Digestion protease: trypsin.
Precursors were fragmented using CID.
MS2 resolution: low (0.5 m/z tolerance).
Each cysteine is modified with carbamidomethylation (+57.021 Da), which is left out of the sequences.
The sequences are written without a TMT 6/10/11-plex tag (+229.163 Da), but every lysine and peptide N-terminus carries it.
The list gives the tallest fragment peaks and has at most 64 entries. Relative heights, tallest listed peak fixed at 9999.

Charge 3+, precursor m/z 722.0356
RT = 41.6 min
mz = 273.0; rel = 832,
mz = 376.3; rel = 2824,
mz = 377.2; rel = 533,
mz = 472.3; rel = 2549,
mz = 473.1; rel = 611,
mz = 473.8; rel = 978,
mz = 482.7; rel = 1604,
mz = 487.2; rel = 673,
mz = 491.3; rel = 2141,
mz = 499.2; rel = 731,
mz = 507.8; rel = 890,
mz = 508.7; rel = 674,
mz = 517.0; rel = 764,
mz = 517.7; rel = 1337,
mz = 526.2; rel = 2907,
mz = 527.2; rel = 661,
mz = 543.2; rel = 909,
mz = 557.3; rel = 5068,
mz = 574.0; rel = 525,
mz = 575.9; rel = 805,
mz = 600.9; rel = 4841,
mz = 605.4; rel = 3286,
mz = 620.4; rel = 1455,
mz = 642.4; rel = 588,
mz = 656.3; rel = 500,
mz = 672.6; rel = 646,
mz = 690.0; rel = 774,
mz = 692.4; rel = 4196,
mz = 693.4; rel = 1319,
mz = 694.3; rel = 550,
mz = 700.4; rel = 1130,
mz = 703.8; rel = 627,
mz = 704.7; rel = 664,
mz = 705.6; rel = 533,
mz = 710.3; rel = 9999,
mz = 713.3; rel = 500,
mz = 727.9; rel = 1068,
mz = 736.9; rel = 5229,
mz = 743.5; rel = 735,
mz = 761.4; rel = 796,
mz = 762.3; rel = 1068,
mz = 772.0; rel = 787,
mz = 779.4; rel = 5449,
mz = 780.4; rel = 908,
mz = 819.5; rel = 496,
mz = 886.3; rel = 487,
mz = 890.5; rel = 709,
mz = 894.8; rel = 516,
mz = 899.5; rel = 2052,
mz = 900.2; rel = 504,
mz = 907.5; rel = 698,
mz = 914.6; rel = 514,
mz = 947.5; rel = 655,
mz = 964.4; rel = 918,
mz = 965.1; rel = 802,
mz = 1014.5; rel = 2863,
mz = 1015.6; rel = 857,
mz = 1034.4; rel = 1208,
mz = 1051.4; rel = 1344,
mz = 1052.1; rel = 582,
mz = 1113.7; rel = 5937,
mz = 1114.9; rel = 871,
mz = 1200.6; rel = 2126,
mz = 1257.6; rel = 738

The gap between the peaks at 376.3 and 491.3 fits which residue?
The distance between the peaks is 115.0, which fits the residue mass of aspartate (D), 115.0.

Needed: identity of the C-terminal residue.
That is lysine (K).

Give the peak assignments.
376.3 y1+ +K, 491.3 y2+ +D, 605.4 y3+ +N, 692.4 y4+ +S, 779.4 y5+ +S, 907.5 y6+ +Q, 964.4 y7+ +G, 482.7 y7++, 1051.4 y8+ +S, 526.2 y8++, 575.9 y9++ +V, 472.3 b2+ +IE, 656.3 b4+ +PS, 713.3 b5+ +G, 899.5 b6+ +W, 1014.5 b7+ +D, 507.8 b7++, 1113.7 b8+ +V, 557.3 b8++, 1200.6 b9+ +S, 600.9 b9++, 1257.6 b10+ +G, 736.9 b12++ +QS, 894.8 b15++ +SND, 761.4 y5-H2O+, 762.3 y5-NH3+, 890.5 y6-NH3+, 947.5 y7-NH3+, 620.4 b10-H2O++, 727.9 b12-H2O++, 377.2 y1+ M+1, 1015.6 b7+ M+1, 1114.9 b8+ M+1

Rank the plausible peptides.
IEPSGWDVSGQSSNDK
Match probability: 99%

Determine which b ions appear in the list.
b2, b4, b5, b6, b7, b8, b9, b10, b12 and b15.

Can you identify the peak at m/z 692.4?
The peak at m/z 692.4 comes from y4+, that is, the last 4 residues (SNDK), charge 1+.

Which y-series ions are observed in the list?
y1, y2, y3, y4, y5, y6, y7, y8 and y9.

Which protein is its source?
Homeodomain-interacting protein kinase 1 (HIPK1, Q86Z02, Homo sapiens), residues 26 to 41 (not unique: other genes encoding it, 1).